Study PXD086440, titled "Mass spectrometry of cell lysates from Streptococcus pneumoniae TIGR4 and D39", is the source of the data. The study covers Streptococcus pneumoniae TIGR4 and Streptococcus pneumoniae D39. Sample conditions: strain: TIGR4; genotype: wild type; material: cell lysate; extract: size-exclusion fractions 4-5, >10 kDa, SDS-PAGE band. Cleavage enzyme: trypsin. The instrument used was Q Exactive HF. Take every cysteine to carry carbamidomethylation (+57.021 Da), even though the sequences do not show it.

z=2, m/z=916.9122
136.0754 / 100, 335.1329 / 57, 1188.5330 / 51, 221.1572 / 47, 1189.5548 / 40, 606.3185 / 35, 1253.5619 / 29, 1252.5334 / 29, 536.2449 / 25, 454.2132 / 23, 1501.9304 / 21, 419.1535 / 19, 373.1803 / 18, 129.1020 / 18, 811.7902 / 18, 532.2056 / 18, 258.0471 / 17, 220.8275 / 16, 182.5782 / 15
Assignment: YGNFVPSM[Oxidation]AEDWSVSK
Match confidence: toss-up, 60%
Ion assignments: 129.1020: y1-H2O, 136.0754: immonium Y, 335.1329: b3, 532.2056: internal PSM[Oxidation]AE, 606.3185: y5, 1252.5334: y11